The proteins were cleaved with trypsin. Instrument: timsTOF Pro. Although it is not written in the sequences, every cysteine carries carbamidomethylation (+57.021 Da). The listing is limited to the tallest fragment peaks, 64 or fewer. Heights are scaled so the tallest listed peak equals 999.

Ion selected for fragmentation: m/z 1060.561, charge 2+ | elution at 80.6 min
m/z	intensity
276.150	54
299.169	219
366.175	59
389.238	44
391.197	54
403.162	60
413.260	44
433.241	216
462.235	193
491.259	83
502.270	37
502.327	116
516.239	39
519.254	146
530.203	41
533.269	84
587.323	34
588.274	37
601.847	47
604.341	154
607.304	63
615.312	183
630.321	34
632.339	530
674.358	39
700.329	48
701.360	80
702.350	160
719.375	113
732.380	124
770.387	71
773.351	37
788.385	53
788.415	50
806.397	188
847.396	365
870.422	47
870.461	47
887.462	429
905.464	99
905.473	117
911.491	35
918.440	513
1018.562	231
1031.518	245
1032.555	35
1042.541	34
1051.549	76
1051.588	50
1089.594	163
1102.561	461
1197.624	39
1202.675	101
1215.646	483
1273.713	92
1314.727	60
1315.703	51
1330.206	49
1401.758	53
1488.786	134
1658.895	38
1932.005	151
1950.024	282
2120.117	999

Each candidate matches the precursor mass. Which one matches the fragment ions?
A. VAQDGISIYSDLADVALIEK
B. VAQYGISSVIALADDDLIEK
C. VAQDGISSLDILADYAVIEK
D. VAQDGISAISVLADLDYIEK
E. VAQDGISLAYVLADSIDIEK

Answer B: VAQYGISSVIALADDDLIEK.

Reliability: very high
Labelled peaks: 299.169 = b3, 389.238 = y3, 462.235 = b4, 491.259 = a5, 502.327 = y4, 519.254 = b5, 604.341 = a6, 615.312 = b6-NH3, 632.339 = b6, 701.360 = b7-H2O, 702.350 = b7-NH3, 719.375 = b7, 732.380 = y6, 788.385 = b8-H2O, 806.397 = b8, 847.396 = y7, 887.462 = b9-H2O, 905.473 = b9, 911.491 = y17^2, 918.440 = y8, 1018.562 = b10, 1031.518 = y9, 1051.549 = parent-H2O^2, 1089.594 = b11, 1102.561 = y10, 1197.624 = y11-H2O, 1202.675 = b12, 1215.646 = y11, 1273.713 = b13, 1314.727 = y12, 1401.758 = y13, 1488.786 = y14, 1658.895 = y16, 1932.005 = y18-H2O, 1950.024 = y18, 2120.117 = parent